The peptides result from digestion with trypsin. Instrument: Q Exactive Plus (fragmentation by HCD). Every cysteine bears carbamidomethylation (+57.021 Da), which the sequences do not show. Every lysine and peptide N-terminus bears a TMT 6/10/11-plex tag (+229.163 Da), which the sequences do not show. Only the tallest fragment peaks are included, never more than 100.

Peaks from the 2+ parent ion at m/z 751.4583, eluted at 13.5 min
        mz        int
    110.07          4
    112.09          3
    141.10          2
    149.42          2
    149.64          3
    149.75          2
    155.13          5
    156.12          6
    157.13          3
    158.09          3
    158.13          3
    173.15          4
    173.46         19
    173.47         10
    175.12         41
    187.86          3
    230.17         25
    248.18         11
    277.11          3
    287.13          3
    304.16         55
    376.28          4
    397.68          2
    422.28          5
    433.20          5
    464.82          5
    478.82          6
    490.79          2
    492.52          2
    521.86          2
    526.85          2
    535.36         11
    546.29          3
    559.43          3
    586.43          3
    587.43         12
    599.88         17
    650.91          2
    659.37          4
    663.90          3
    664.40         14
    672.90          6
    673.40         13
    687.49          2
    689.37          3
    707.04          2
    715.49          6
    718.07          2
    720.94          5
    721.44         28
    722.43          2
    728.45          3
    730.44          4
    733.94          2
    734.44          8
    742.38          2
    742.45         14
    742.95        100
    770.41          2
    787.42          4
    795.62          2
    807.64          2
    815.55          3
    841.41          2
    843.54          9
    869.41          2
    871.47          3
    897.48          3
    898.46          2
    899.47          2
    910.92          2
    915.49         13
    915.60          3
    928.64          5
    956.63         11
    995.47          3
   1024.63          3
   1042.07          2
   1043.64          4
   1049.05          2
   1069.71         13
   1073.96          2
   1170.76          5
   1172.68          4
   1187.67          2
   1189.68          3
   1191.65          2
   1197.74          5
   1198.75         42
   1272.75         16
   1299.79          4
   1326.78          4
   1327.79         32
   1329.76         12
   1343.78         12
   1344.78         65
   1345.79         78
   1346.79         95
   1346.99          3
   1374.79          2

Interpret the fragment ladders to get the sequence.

Precursor record: m/z 751.4583 | charge 2+ | neutral mass 1500.902 Da.

Here is the y series, read from the C-terminus and starting from water plus a proton (19.018):
y1 175.12: +156.10 = R
y2 304.16: +129.04 = E
y3 433.20: +129.04 = E
y4 546.29: +113.09 = L/I
y5 659.37: +113.08 = L/I
y6 787.42: +128.05 = Q
y7 915.49: +128.07 = Q
Last y -> MH+ (whole peptide): 586.42 = K(+229.16) with the terminal +229.16

We read the b series from the N-terminus, starting from a proton (1.007):
b1 587.43: +586.42 = K(+229.16) with the terminal +229.16
b2 715.49: +128.06 = Q
b3 843.54: +128.05 = Q
b4 956.63: +113.09 = L/I
b5 1069.71: +113.08 = L/I
b6 1198.75: +129.04 = E
b7 1327.79: +129.04 = E
The last b ion falls 156.11 short of MH+ minus water, which corresponds to R

The peptide KQQLLEER is the match, with a theoretical mass of 1500.903 Da. The steps do not tell L from I, so the letters chosen there are not shown by the ladders.

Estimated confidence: confident, 99%
Fragment ions: 742.95 precursor-NH3(2+), 304.16 y2, 1198.75 b6, 175.12 y1, 1327.79 b7, 230.17 cleaved tag, 599.88 b6(2+), 742.45 precursor-H2O(2+), 664.40 b7(2+), 1069.71 b5, 915.49 y7, 587.43 b1, 535.36 b5(2+), 956.63 b4, 843.54 b3, 478.82 b4(2+), 715.49 b2, 433.20 y3, 928.64 a4, 1170.76 a6, 659.37 y5, 787.42 y6, 158.09 y1-NH3, 546.29 y4, 112.09 immonium R-NH3, 559.43 a1, 815.55 a3, 897.48 y7-H2O, 287.13 y2-NH3, 687.49 a2, 899.47 y7-NH3+i, 898.46 y7-NH3, 770.41 y6-NH3, 526.85 b5-NH3(2+)